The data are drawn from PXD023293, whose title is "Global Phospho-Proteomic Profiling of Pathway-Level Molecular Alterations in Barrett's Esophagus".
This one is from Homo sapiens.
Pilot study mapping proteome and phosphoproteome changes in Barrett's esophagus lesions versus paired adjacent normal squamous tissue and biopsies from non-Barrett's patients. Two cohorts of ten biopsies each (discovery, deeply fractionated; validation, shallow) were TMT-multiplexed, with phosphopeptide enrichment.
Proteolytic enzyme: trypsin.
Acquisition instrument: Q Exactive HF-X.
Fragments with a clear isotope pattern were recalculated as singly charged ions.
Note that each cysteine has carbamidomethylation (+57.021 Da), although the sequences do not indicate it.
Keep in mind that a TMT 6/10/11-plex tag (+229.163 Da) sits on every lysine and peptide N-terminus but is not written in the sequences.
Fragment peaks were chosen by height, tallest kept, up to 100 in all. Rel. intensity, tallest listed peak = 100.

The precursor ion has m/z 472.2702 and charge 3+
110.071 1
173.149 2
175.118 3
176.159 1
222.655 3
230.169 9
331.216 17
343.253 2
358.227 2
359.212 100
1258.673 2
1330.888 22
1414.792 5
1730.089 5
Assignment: LQQEQDLRR
ID confidence: 0.90
Molecular formula: C56[13C]4H104N19[15N]O19
Backbone bonds with an ion: 4 of 8
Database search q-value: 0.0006
From protein: PH-interacting protein (PHIP, Q8WWQ0)
Location: 650-658
Species: Homo sapiens
Order taken from the database: Q2-D6
Matched peaks: 175.118 y1 +R, 331.216 y2 +R, 222.655 y3++ +L, 343.253 b1 +L, 1414.792 prec, 230.169 tag ion